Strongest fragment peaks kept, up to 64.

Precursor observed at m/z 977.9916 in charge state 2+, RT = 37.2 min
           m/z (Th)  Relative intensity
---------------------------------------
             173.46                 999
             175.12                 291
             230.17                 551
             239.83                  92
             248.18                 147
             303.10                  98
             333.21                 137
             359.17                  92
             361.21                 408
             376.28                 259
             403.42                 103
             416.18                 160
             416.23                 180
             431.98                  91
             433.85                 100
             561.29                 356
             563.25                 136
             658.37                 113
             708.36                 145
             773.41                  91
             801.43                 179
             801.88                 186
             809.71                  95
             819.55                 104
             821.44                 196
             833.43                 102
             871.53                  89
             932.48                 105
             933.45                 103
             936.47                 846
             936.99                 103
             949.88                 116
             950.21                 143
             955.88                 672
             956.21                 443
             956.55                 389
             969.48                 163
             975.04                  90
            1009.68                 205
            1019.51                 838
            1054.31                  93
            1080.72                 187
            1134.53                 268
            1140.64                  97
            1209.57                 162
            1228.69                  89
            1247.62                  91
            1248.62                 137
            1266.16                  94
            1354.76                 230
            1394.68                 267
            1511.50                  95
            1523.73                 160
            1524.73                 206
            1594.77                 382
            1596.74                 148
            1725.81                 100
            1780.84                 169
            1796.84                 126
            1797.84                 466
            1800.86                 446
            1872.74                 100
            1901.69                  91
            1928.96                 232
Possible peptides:
1) [TMT6plex]-MAEFLDWSLC[Carbamidomethyl]NLAR [99%]
PTMs: a TMT 6/10/11-plex tag on the N-terminus and carbamidomethylation on C10
Monoisotopic mass: 1953.9644 Da
Error: +2.2 ppm
Matched intensity: 43%
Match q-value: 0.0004
Precursor neutral mass: 1953.969 Da
Peak annotations:
y1+	175.12
y7+	833.43
y8+	1019.51
y9+	1134.53
y10+	1247.62
y11+	1394.68
y12+	1523.73
y13+	1594.77
b1+	361.21
b3+	561.29
b4+	708.36
b5+	821.44
b6+	936.47
b8+	1209.57
b11+	1596.74
b13+	1780.84
a1+	333.21
p-NH3++	969.48
cleaved tag	230.17
y10+ isotope	1248.62
y12+ isotope	1524.73

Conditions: This sample is of Homo sapiens origin. Experimental condition: material: sperm from semen; clinical group: normal. Protease used: trypsin. Peptides were fragmented with HCD and the spectra were recorded on Orbitrap Fusion.